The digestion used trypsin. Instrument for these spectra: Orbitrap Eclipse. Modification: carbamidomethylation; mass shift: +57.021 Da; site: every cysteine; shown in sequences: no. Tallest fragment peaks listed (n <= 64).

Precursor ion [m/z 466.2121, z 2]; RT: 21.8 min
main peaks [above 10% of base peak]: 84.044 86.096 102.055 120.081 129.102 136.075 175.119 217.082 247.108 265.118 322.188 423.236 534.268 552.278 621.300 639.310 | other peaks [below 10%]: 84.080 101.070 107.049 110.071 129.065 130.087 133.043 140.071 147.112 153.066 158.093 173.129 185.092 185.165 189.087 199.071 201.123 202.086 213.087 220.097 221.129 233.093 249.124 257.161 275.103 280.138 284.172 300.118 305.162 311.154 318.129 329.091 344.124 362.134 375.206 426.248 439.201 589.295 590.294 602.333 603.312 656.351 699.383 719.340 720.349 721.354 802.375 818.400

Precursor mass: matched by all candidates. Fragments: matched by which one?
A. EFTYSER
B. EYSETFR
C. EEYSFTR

B
In terms of matched b and y ions, the counts are 2 for A, 6 for B and 3 for C.

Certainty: very high, 99%
Annotation:
ion	m/z
y5	639.310
y3	423.236
a2	265.118
immonium Y	136.075
y4	552.278
y1	175.119
immonium F	120.081
y4-18	534.268
int. SE	217.082
y2	322.188
y5-18	621.300
a1	102.055
immonium E-18	84.044
int. SE-28	189.087
b2-18	275.103
y2-17	305.162
y6	802.375
y5-18^2	311.154
b3-18	362.134
int. SE-18	199.071
int. SET-18	300.118
int. TF-28	221.129
int. SET	318.129
int. TF	249.124
y1-17	158.093